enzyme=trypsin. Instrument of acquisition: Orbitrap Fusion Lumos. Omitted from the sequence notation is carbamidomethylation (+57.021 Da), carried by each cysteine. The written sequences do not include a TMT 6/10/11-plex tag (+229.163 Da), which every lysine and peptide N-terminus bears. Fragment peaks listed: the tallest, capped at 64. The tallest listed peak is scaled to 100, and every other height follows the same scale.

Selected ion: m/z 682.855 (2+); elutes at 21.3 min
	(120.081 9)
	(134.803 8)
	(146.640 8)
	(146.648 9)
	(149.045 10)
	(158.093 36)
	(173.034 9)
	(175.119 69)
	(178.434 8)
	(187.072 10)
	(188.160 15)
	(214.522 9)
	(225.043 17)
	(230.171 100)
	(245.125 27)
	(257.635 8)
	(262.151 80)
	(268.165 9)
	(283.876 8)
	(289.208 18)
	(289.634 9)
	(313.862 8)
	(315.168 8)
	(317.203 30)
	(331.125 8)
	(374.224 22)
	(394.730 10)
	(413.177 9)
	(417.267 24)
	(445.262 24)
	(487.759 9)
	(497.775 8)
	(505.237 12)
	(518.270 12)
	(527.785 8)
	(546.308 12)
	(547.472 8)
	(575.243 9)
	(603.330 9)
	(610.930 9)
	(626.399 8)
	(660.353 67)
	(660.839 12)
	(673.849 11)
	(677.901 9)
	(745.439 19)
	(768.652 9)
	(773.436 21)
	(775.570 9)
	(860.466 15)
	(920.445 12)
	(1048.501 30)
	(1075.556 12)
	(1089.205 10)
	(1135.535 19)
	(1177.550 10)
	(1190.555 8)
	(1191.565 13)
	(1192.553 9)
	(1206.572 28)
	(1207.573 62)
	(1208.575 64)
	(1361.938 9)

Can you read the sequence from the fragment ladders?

The 2+ precursor at m/z 682.855 corresponds to a neutral mass of 1363.695 Da.

y ladder, read from the C-terminal end, beginning with water plus a proton (19.018):
y1 175.119: +156.101 = R
y2 262.151: +87.032 = S
y? 505.237: +243.086 = a gap that may be D + Q, or E + N, or G + W (this step gives no order)
y? 920.445: +415.208 = an unassigned stretch
y? 1048.501: +128.056 = a gap that may be Q, or A + G (this step gives no order)
Delta (MH+ - last y): 316.20 = S with the terminal +229.16

b ions, from the N-terminus, starting at a proton (1.007):
b1 317.203: +316.196 = S with the terminal +229.16
b2 374.224: +57.021 = G
b3 445.262: +71.038 = A
b4 546.308: +101.046 = T
b5 603.330: +57.022 = G
b6 660.353: +57.023 = G
b7 773.436: +113.083 = L/I
b8 860.466: +87.030 = S

That gives SGATGGLS[243.086]SR; these steps do not settle the rest. Any L could be I.

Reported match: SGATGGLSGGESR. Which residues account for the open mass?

GGE weighs 243.086, for the gap of 243.086.
Peptide mass: 1363.689 Da (calculated).

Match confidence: very high
Peak identities: 158.093 is y1-NH3, 175.119 is y1, 187.072 is GE internal, 230.171 is tag ion, 245.125 is y2-NH3, 262.151 is y2, 289.208 is a1, 315.168 is GGLS internal, 317.203 is b1, 331.125 is SGGE internal, 374.224 is b2, 417.267 is a3, 445.262 is b3, 505.237 is y5, 546.308 is b4, 575.243 is y6-NH3, 603.330 is b5, 660.353 is b6, 673.849 is p-H2O 2+, 745.439 is a7, 773.436 is b7, 860.466 is b8, 920.445 is y10, 1048.501 is y12